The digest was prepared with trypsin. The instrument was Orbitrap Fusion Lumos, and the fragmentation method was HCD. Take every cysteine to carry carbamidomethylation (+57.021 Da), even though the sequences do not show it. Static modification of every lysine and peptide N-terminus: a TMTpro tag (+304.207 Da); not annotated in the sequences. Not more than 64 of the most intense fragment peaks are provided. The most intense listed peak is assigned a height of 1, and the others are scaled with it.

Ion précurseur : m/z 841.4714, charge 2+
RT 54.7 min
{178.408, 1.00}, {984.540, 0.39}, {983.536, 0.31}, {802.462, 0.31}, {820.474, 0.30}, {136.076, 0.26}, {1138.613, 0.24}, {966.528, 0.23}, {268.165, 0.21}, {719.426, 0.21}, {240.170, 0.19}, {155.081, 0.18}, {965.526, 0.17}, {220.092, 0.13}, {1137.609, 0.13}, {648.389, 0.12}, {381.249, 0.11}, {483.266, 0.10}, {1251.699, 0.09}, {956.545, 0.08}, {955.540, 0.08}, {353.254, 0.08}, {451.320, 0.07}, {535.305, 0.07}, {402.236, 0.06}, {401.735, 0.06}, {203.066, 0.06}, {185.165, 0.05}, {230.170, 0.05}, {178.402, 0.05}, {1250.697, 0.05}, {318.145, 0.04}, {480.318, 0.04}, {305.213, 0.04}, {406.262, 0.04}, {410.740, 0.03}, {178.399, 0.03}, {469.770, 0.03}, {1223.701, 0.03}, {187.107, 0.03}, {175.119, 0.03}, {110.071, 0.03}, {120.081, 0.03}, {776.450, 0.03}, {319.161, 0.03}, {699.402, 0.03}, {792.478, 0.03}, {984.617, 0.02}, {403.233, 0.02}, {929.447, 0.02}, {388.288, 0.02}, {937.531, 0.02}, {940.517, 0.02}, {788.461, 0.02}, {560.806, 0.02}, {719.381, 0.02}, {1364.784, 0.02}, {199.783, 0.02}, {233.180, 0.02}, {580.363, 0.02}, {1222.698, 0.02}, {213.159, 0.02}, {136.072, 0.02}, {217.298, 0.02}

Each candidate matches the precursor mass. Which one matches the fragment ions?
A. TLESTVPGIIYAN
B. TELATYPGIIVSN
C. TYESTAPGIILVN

Result: B, TELATYPGIIVSN. Match counts for b and y ions: 2 for A, 11 for B and 1 for C.

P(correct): 99%
Annotated peaks:
136.076 → Y immonium
203.066 → y2-NH3
220.092 → y2
268.165 → internal PGI
305.213 → cleaved tag
318.145 → internal YPG
319.161 → y3
381.249 → internal PGII
406.262 → b1
480.318 → internal PGIIV
535.305 → b2
648.389 → b3
699.402 → y7
719.426 → b4
792.478 → a5
802.462 → b5-H2O
820.474 → b5
955.540 → a6
956.545 → a6 M+1
965.526 → b6-H2O
983.536 → b6
1137.609 → b8
1222.698 → a9
1250.697 → b9